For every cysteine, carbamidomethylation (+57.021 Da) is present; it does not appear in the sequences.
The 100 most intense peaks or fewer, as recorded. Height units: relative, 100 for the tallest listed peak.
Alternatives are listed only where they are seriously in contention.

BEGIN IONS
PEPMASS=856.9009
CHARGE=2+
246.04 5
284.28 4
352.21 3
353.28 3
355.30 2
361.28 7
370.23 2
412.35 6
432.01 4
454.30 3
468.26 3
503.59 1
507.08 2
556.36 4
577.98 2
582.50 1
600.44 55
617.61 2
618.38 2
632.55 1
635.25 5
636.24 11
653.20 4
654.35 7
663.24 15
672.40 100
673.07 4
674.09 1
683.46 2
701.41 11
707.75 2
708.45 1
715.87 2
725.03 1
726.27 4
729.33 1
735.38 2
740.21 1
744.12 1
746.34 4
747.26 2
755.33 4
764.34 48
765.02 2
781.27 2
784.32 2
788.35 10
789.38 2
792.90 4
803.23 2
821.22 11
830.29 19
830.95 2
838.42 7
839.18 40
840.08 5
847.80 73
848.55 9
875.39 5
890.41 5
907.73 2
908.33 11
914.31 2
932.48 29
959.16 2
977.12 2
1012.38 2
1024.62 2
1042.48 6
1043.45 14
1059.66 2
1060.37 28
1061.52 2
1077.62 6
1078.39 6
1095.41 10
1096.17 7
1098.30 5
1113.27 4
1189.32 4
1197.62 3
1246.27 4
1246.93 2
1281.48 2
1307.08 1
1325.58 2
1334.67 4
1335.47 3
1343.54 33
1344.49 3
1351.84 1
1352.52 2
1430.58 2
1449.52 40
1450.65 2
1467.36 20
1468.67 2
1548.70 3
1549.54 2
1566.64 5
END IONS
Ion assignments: y2 = 246.04; b4-H2O = 352.21; y3 = 361.28; b6-NH3 = 507.08; y6 = 600.44; b7-H2O = 635.25; b7-NH3 = 636.24; b7 = 653.20; y14-H2O 2+ = 663.24; y14 2+ = 672.40; y7 = 701.41; y16 2+ or b8-NH3 = 764.34; y8 = 788.35; y8 isotope = 789.38; y17 2+ = 792.90; b9-NH3 = 821.22; b9 = 838.42; p-H2O 2+ = 847.80; y9 = 875.39; b10-NH3 = 908.33; y10 = 932.48; y11-H2O = 1042.48; y11-NH3 = 1043.45; y11 = 1060.37; y11 isotope = 1061.52; b12-H2O = 1095.41; b14 = 1281.48; y14-H2O = 1325.58; b15-H2O = 1334.67; y14 = 1343.54; y14 isotope = 1344.49; b15 = 1352.52; b16-H2O = 1449.52; b16 = 1467.36; b17-H2O = 1548.70
Ranking:
1. QGPSPGEQGSSTPAADVK 99%
Monoisotopic mass: 1711.8013 Da | Precursor error: -8.2 ppm | Backbone bonds with an ion: 11 of 17 | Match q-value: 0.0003

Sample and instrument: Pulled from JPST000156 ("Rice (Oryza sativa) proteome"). Material from Oryza sativa was analysed. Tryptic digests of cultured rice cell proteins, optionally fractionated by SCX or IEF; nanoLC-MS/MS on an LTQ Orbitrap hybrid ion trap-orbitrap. Sample conditions: material: undifferentiated cultured cells; extract: tryptic digest; fraction: IEF fraction 1. The digest was prepared with trypsin. Instrument = LTQ Orbitrap. Expect fragment mass errors of up to 0.5 m/z.